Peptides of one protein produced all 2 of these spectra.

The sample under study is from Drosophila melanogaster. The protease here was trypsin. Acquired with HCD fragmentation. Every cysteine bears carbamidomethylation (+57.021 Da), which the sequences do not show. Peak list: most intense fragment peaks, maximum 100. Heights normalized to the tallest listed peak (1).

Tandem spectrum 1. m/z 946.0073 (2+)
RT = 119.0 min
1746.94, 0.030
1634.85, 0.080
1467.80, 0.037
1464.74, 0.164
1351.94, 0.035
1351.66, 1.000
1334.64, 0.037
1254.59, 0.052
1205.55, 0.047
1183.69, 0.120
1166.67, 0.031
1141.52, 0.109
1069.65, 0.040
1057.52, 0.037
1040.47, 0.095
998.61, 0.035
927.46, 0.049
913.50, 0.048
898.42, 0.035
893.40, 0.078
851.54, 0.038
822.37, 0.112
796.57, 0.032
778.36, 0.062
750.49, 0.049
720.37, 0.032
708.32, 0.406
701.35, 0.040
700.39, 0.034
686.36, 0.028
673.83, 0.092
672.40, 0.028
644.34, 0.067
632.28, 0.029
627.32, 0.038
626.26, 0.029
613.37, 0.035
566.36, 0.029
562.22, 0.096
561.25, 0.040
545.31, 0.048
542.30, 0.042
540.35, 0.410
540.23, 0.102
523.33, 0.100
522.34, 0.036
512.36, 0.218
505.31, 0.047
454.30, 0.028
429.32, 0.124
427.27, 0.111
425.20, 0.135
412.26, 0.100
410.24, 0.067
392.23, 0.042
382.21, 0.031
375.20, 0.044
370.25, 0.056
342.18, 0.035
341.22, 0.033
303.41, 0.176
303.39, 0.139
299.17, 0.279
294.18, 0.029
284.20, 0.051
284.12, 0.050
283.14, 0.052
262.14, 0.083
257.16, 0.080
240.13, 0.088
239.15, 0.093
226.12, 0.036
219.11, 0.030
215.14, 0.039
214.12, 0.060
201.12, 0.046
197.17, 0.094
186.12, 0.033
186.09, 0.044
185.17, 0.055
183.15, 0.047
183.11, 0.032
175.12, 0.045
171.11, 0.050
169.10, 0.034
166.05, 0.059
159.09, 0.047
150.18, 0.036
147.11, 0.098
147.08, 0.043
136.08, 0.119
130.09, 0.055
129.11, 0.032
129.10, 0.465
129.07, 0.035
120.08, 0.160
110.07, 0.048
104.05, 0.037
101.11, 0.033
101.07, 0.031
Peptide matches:
1. KQGLLPLTFANPADYDK	confident, 99%
Peaks accounted for:
  101.07 imm. Q
  101.11 a1
  120.08 imm. F
  129.10 y1-H2O
  130.09 y1-NH3
  136.08 imm. Y
  147.11 y1
  169.10 PA internal
  171.11 GL internal
  186.09 QG internal
  215.14 LT internal
  219.11 FA internal
  239.15 b2-H2O
  240.13 b2-NH3
  257.16 b2
  262.14 y2
  284.12 PAD internal
  284.20 GLL internal
  299.17 QGL internal
  410.24 b4-NH3
  412.26 QGLL internal
  425.20 y3
  427.27 b4
  512.36 a5
  522.34 b5-H2O
  523.33 b5-NH3
  540.23 y4
  540.35 b5
  562.22 PADYD internal
  644.34 PLTFAN internal
  708.32 y6
  750.49 b7
  822.37 y7
  851.54 b8
  893.40 y8
  998.61 b9
  1040.47 y9
  1069.65 b10
  1141.52 y10
  1166.67 b11-NH3
  1183.69 b11
  1254.59 y11
  1334.64 y12-NH3
  1351.66 y12
  1464.74 y13
  1634.85 y15

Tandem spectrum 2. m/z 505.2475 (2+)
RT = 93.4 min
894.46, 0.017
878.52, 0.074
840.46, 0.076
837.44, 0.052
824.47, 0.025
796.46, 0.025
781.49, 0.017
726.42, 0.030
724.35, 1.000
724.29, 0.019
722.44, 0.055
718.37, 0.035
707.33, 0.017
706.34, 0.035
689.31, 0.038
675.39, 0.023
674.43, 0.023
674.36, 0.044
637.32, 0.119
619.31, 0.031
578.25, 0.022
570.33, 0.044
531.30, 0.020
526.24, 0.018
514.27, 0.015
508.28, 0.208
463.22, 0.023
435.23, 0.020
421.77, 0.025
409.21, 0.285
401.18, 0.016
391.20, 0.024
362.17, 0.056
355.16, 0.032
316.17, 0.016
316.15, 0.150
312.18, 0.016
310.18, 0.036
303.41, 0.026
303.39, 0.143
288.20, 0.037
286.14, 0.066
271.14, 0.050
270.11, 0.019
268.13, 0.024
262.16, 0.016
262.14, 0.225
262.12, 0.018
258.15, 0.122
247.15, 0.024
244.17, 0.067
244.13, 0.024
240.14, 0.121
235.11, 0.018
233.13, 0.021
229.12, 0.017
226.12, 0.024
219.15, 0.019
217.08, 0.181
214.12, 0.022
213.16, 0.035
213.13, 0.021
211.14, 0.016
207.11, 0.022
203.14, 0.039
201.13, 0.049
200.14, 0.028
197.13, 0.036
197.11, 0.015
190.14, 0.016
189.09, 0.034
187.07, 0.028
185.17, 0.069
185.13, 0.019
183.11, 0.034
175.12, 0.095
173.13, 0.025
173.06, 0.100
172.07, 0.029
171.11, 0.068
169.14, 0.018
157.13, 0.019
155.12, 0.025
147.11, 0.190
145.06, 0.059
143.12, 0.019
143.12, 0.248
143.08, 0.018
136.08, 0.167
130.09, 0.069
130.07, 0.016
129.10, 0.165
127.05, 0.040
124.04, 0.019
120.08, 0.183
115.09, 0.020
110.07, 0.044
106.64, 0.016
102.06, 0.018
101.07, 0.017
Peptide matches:
1. DGISEVFDK	confident, 99%
Peaks accounted for:
  102.06 imm. E
  120.08 imm. F
  129.10 y1-H2O
  130.09 y1-NH3
  143.12 GI-CO internal
  145.06 a2
  147.11 y1
  171.11 GI internal
  173.06 b2
  173.13 IS-CO internal
  183.11 IS-H2O internal
  189.09 SE-CO internal
  201.13 IS internal
  217.08 SE internal
  219.15 VF-CO internal
  229.12 EV internal
  244.13 y2-H2O
  247.15 VF internal
  258.15 a3
  262.14 y2
  268.13 b3-H2O
  286.14 b3
  316.15 SEV internal
  355.16 b4-H2O
  362.17 VFD internal
  391.20 y3-H2O
  409.21 y3
  463.22 SEVF internal
  508.28 y4
  619.31 y5-H2O
  637.32 y5
  706.34 y6-H2O
  707.33 y6-NH3
  724.35 y6
  837.44 y7
  894.46 y8

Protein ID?
Aconitate hydratase, mitochondrial (mAcon1, Q9VIE8).

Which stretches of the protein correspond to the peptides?
DGISEVFDK (438-446), KQGLLPLTFANPADYDK (709-725).

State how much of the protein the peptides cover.
Sequence coverage: 26/787 residues, 3%.